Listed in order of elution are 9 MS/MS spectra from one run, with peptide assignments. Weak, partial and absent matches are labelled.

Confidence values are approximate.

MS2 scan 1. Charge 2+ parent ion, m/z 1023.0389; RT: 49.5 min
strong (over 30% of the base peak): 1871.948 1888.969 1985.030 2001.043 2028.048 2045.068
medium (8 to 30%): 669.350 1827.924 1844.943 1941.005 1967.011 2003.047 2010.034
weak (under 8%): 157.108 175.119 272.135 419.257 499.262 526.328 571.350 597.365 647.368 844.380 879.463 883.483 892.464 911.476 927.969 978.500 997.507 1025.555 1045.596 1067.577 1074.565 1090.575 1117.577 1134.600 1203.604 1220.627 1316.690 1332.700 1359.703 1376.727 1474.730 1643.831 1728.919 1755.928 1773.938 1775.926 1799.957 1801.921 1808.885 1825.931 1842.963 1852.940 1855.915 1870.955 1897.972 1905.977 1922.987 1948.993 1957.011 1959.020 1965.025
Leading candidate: [+304.2071]-NLDIERPTYTNLNR and a sodium ion in place of a proton (+21.982 Da), position not fixed by the fragments [0.40]
Fragment annotation: 157.108 y1-H2O | 175.119 y1 | 272.135 y2-NH3 | 419.257 b1 | 499.262 y4-NH3 | 669.350 b3 | 883.483 a5 | 911.476 b5 | 978.500 y8 | 1067.577 b6 | 1117.577 y9-NH3 | 1134.600 y9 | 1359.703 y11-NH3 | 1376.727 y11 | 1643.831 b11 | 1842.963 a13 | 1852.940 b13-H2O | 1870.955 b13 | 2045.068 prec

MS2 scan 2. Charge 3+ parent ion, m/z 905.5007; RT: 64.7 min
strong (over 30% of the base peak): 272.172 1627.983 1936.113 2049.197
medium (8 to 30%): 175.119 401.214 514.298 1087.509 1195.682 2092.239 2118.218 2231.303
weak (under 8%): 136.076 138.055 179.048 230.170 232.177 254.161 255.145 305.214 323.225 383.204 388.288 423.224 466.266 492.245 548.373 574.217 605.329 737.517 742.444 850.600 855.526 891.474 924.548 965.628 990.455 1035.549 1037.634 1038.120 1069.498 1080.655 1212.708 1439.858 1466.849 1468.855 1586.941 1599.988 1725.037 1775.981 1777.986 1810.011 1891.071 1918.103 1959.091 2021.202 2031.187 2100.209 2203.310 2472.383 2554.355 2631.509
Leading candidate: [+304.2071]-K[+304.2071]LDDDK[+304.2071]PPDIC[+47.9847]LEPR [0.85]
Backbone bonds with an ion: 11 of 14 | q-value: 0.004 | Protein: PHD finger protein 24 (Phf24, A0A8I6GMB9) | Location: 110-124 | Order not fixed by the main ion series: P8-C11
Fragment annotation: 175.119 y1 | 254.161 y2-H2O | 255.145 y2-NH3 | 272.172 y2 | 305.214 cleaved tag | 383.204 y3-H2O | 401.214 y3 | 423.224 PPDI internal | 514.298 y4 | 574.217 PPDIC[+47.9847] internal | 737.517 b1 | 742.444 DK[+304.2071]PP internal | 850.600 b2 | 965.628 b3 | 990.455 y8 | 1069.498 y9-H2O | 1080.655 b4 | 1087.509 y9 | 1195.682 b5 | 1599.988 a6 | 1627.983 b6 | 1725.037 b7

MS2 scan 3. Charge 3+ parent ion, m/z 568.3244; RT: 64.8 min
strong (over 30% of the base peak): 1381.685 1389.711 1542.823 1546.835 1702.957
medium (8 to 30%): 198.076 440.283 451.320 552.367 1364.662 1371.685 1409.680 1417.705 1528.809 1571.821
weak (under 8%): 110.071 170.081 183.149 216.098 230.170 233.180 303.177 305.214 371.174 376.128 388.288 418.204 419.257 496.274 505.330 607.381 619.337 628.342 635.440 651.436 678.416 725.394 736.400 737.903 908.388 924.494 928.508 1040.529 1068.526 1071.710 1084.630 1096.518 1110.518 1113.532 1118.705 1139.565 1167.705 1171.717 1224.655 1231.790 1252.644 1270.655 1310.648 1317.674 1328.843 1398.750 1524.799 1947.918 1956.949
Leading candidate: no confident match

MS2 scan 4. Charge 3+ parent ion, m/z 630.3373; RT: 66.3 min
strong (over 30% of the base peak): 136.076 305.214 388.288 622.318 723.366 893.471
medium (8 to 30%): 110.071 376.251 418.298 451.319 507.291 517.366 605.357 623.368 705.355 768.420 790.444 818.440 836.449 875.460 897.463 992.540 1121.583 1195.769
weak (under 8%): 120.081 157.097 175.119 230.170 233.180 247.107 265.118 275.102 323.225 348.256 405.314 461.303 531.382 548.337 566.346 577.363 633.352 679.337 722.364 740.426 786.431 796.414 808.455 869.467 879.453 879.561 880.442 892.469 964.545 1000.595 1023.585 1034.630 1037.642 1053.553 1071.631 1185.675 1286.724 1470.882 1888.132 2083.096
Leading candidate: no confident match

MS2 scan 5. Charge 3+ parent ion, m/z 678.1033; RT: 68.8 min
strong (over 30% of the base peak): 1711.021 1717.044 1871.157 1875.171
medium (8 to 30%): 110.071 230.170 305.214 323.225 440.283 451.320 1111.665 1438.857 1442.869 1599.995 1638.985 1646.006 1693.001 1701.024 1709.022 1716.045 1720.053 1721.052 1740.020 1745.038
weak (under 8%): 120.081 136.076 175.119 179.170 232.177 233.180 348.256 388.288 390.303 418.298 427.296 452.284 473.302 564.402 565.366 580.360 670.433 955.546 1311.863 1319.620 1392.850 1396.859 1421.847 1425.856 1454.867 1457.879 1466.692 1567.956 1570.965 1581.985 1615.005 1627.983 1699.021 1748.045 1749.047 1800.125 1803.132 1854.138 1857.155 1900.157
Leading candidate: unassigned

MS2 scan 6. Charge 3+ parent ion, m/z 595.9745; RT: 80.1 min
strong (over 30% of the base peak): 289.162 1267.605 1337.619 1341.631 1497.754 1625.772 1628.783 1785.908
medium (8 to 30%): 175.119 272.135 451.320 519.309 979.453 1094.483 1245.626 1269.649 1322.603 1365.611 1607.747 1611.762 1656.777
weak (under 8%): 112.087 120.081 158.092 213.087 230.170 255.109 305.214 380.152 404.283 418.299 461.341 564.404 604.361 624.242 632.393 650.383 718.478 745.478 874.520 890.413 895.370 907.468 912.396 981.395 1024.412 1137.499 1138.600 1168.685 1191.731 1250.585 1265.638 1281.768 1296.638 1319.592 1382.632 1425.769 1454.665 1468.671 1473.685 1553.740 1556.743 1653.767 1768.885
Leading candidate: [+304.2071]-VDILENQLMDNR with a sodium ion in place of a proton (+21.982 Da); the site is not settled [0.90]
Fragment annotation: 112.087 R-NH3 immonium | 158.092 y1-NH3 | 175.119 y1 | 272.135 y2-NH3 | 289.162 y2 | 305.214 cleaved tag | 404.283 b1 | 519.309 b2 | 632.393 b3 | 745.478 b4 | 890.413 y7 | 1024.412 y8-NH3 | 1137.499 y9-NH3 | 1138.600 b7 | 1250.585 y10-NH3 | 1267.605 y10 | 1365.611 y11-NH3 | 1382.632 y11 | 1497.754 b10 | 1785.908 prec

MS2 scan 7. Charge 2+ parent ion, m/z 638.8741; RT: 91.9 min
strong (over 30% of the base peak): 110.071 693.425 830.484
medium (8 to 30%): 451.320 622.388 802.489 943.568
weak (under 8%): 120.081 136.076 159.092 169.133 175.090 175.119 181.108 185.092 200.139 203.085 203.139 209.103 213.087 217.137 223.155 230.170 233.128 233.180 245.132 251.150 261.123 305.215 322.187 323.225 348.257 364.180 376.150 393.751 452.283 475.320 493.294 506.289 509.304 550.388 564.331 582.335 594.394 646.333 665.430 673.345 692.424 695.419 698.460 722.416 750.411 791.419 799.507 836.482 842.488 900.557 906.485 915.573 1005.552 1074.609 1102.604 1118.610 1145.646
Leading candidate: [+304.2071]-FGLAHLMAL [0.99]
Backbone bonds with an ion: 8 of 8 | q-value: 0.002 | Protein: Ubiquitin-fold modifier-conjugating enzyme 1 (Ufc1, Q6BBI8) | Location: 132-140 | Order not fixed by the main ion series: none
Fragment annotation: 110.071 H immonium | 120.081 F immonium | 175.090 MA-CO internal | 181.108 AH-CO internal | 203.085 MA internal | 203.139 y2 | 209.103 AH internal | 217.137 LM-CO internal | 223.155 HL-CO internal | 245.132 LM internal | 251.150 HL internal | 305.215 cleaved tag | 322.187 LAH internal | 452.283 b1 | 509.304 b2 | 594.394 a3 | 622.388 b3 | 665.430 a4 | 693.425 b4 | 802.489 a5 | 830.484 b5 | 915.573 a6 | 943.568 b6 | 1074.609 b7 | 1145.646 b8

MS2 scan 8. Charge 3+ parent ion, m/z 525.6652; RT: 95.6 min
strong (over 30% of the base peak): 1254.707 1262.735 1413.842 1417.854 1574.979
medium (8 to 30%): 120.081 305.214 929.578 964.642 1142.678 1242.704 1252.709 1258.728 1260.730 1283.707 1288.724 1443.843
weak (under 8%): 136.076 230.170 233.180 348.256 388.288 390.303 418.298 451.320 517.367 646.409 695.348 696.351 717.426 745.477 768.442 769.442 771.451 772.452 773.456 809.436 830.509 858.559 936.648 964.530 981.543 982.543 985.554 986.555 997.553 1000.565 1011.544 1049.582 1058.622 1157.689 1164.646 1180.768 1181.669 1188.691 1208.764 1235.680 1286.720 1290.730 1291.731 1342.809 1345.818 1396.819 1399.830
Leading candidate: no reliable match

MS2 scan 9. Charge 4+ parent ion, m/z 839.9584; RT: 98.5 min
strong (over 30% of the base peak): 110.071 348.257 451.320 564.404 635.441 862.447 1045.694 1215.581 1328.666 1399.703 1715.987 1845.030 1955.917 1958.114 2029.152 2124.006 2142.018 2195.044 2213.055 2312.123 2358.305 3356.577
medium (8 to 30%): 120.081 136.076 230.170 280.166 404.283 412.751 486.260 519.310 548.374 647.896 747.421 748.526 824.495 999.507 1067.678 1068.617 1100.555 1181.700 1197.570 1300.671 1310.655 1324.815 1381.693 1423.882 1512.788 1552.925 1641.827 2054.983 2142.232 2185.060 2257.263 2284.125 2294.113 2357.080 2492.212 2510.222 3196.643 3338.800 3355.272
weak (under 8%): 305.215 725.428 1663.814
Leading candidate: [+304.2071]-VDIDDHTDLAIEYEVSAVPTVLAIK[+304.2071] with a sodium ion in place of a proton (+21.982 Da); the site is not settled [0.90]
Protein: Thioredoxin, mitochondrial (Txn2, P97615) | Location: 116-140
Fragment annotation: 110.071 H immonium | 136.076 Y immonium | 305.215 cleaved tag | 404.283 b1 | 451.320 y1 | 519.310 b2 | 564.404 y2 | 635.441 y3 | 747.421 b4 | 748.526 y4 | 862.447 b5 | 999.507 b6 | 1045.694 y7 | 1100.555 b7 | 1197.570 b8-H2O | 1215.581 b8 | 1300.671 a9 | 1310.655 b9-H2O | 1328.666 b9 | 1381.693 b10-H2O | 1399.703 b10 | 1512.788 b11 | 1552.925 y12 | 1641.827 b12 | 1715.987 y13 | 1845.030 y14 | 1955.917 b14 | 1958.114 y15 | 2029.152 y16 | 2054.983 b15 | 2124.006 b16-H2O | 2142.018 b16 | 2142.232 y17 | 2185.060 a17 | 2195.044 b17-H2O | 2213.055 b17 | 2257.263 y18 | 2284.125 a18 | 2294.113 b18-H2O | 2312.123 b18 | 2358.305 y19 | 2492.212 b20-H2O | 2510.222 b20

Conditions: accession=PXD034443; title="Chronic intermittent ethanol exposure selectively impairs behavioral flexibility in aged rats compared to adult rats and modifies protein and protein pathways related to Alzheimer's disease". The sample analysed here came from Rattus norvegicus. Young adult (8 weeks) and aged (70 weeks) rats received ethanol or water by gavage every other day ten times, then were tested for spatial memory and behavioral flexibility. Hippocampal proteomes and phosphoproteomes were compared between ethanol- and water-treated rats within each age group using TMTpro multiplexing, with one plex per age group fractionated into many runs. Experimental condition: material: hippocampus; time: aged (70 weeks old at start); tmt mix: ethanol gavage and water gavage rats; fraction: 22. The proteins were cleaved with trypsin. Acquisition instrument: Q Exactive HF.